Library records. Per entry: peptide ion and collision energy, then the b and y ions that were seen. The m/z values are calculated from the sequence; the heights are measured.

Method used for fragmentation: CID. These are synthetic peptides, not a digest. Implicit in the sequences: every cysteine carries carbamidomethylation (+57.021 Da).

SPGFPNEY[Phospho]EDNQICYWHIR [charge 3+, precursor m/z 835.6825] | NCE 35
[242.114]=2 [b3],
[288.203]=3 [y2],
[387.706]=2 [y5^2],
[389.182]=8 [b4],
[425.262]=6 [y3],
[467.721]=4 [y6^2],
[486.235]=3 [b5],
[524.263]=5 [y7^2],
[588.293]=4 [y8^2],
[600.278]=3 [b6],
[611.341]=10 [y4],
[645.314]=13 [y9^2],
[702.828]=11 [y10^2],
[729.320]=69 [b7],
[767.349]=4 [y11^2],
[774.405]=23 [y5],
[888.864]=7 [y12^2],
[934.435]=23 [y6],
[953.385]=4 [y13^2],
[972.350]=9 [b8],
[1010.406]=14 [y14^2],
[1047.519]=15 [y7],
[1058.933]=100 [y15^2],
[1101.392]=4 [b9],
[1109.422]=5 [b17^2],
[1132.467]=18 [y16^2],
[1160.978]=11 [y17^2],
[1165.964]=8 [b18^2],
[1175.578]=2 [y8],
[1209.504]=2 [y18^2],
[1216.419]=8 [b10],
[1289.621]=3 [y9],
[1330.462]=2 [b11],
[1458.521]=7 [b12]

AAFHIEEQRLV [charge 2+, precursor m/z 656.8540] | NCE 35
[387.271]=4 [y3],
[399.693]=12 [b7^2],
[427.209]=32 [b4],
[512.283]=68 [y8^2],
[515.330]=16 [y4],
[540.293]=100 [b5],
[541.773]=32 [b9^2],
[585.817]=28 [y9^2],
[598.315]=40 [b10^2],
[621.336]=16 [y10^2],
[644.373]=12 [y5],
[669.336]=4 [b6],
[773.415]=48 [y6],
[798.378]=12 [b7],
[886.499]=44 [y7],
[1023.558]=8 [y8]

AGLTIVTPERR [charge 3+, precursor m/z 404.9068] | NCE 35
[129.066]=4 [b2],
[166.114]=3 [y2^2],
[242.150]=12 [b3],
[279.161]=2 [y4^2],
[329.685]=6 [y5^2],
[331.220]=2 [y2],
[343.198]=11 [b4],
[379.219]=45 [y6^2],
[435.761]=43 [y7^2],
[456.282]=8 [b5],
[486.285]=100 [y8^2],
[542.827]=31 [y9^2],
[555.350]=1 [b6],
[571.338]=37 [y10^2]

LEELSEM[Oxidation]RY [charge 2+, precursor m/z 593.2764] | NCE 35
[182.081]=2 [y1],
[243.134]=48 [b2],
[338.182]=11 [y2],
[372.177]=38 [b3],
[407.692]=2 [y6^2],
[472.213]=9 [y7^2],
[485.218]=51 [y3],
[502.740]=29 [b8^2],
[536.734]=5 [y8^2],
[572.293]=8 [b5],
[614.260]=28 [y4],
[701.292]=100 [y5],
[814.376]=45 [y6],
[848.371]=3 [b7],
[943.419]=72 [y7],
[1004.472]=3 [b8],
[1072.462]=3 [y8]

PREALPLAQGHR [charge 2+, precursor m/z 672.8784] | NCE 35
[254.161]=15 [b2],
[312.178]=2 [y2],
[341.193]=1 [y6^2],
[369.199]=5 [y3],
[383.204]=8 [b3],
[389.720]=2 [y7^2],
[424.753]=1 [b8^2],
[446.262]=2 [y8^2],
[454.241]=6 [b4],
[488.782]=4 [b9^2],
[497.258]=6 [y4],
[517.293]=2 [b10^2],
[567.325]=23 [b5],
[568.295]=12 [y5],
[585.823]=16 [b11^2],
[624.352]=14 [y11^2],
[664.378]=100 [b6],
[681.379]=3 [y6],
[777.462]=7 [b7],
[778.432]=85 [y7],
[848.499]=11 [b8],
[891.516]=15 [y8],
[962.553]=24 [y9],
[976.557]=13 [b9],
[1033.579]=14 [b10],
[1091.596]=43 [y10],
[1170.638]=60 [b11]

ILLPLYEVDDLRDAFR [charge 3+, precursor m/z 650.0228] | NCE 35
[227.175]=10 [b2],
[340.259]=7 [b3],
[389.222]=2 [y6^2],
[618.304]=2 [y10^2],
[699.836]=2 [y11^2],
[756.378]=2 [y12^2],
[804.904]=100 [y13^2],
[861.446]=63 [y14^2],
[917.989]=5 [y15^2]

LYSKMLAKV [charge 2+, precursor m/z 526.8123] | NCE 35
[246.181]=11 [y2],
[246.644]=3 [b4^2],
[277.155]=26 [b2],
[317.218]=10 [y3],
[345.223]=2 [y6^2],
[364.187]=8 [b3],
[388.739]=20 [y7^2],
[430.302]=7 [y4],
[468.273]=49 [b8^2],
[470.270]=35 [y8^2],
[492.282]=4 [b4],
[561.343]=17 [y5],
[623.322]=5 [b5],
[689.438]=11 [y6],
[736.406]=14 [b6],
[776.470]=100 [y7],
[807.443]=46 [b7],
[935.538]=6 [b8],
[939.533]=8 [y8]

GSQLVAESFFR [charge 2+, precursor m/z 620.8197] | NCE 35
[273.119]=6 [b3],
[322.187]=15 [y2],
[386.203]=16 [b4],
[469.256]=21 [y3],
[485.272]=50 [b5],
[548.793]=9 [y9^2],
[556.309]=53 [b6],
[685.352]=53 [b7],
[756.367]=100 [y6],
[772.384]=17 [b8],
[855.436]=41 [y7],
[919.452]=9 [b9],
[968.520]=12 [y8],
[1066.520]=8 [b10]